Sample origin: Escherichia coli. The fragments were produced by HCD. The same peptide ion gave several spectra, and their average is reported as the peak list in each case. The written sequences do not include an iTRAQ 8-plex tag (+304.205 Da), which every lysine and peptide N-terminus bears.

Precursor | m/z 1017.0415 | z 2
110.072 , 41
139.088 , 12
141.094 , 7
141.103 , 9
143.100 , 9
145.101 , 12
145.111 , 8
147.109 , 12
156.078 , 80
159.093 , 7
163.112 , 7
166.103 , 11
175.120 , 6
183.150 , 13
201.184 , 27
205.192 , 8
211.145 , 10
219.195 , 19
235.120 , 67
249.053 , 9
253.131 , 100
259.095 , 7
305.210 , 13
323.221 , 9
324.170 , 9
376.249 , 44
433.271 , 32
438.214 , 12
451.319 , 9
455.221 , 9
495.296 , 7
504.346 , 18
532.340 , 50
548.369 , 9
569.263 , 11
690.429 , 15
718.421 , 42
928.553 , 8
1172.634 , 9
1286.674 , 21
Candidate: AGVWPLEDNPLVNAPH
ID confidence: near certain
PTMs: only the fixed ones
Elemental formula: C86[13C]7H141N24[15N]O26
Cleavages seen: 11 of 15
Protein: Glycine dehydrogenase (decarboxylating) (gcvP, P33195)
Protein's organism: Escherichia coli
Matched peaks:
253.131 y(2)
156.078 y(1)
235.120 y(2)-H2O
532.340 b(3)
376.249 b(1)
718.421 b(4)
110.072 H immonium
433.271 b(2)
1286.674 b(9)
504.346 a(3)
690.429 a(4)
305.210 cleaved tag
183.150 internal PL-CO
438.214 y(4)
569.263 internal PLEDN
211.145 internal PL
1172.634 b(8)
324.170 y(3)
455.221 internal PLED
928.553 b(6)
495.296 internal PLVNA
159.093 W immonium